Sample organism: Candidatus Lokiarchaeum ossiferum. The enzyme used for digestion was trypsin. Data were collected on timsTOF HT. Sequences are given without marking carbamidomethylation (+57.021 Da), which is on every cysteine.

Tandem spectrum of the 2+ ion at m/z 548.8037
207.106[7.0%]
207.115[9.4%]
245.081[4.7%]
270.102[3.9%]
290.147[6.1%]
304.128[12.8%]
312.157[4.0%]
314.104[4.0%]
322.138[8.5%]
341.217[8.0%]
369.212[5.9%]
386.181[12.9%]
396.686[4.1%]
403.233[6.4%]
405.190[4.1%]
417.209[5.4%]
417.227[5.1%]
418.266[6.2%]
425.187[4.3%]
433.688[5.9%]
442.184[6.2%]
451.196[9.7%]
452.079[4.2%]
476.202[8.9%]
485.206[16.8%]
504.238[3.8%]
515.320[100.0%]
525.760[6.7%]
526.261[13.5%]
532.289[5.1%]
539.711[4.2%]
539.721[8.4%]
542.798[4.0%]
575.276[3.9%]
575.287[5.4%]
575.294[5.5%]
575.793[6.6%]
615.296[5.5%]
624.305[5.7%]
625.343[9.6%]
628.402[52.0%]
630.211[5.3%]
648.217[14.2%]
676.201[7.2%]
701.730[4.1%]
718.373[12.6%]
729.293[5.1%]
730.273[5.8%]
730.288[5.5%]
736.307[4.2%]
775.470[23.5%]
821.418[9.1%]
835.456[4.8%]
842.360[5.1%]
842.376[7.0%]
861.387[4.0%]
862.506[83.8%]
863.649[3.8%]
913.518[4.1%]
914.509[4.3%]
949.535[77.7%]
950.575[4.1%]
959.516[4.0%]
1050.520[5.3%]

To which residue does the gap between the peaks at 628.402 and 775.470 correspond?
Measured gap 147.068 versus residue mass 147.068: a match to phenylalanine (F).

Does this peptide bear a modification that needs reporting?
No reportable modification.

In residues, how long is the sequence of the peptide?
10 residues.

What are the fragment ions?
418.266 y4, 515.320 y5 +P, 628.402 y6 +I, 775.470 y7 +F, 862.506 y8 +S, 949.535 y9 +S, 322.138 b3 +FSS, 304.128 b3-H2O, 451.196 b4-H2O, 207.115 a2, 369.212 internal-IPTG

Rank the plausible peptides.
FSSFIPTGIK 99%

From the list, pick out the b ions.
b3.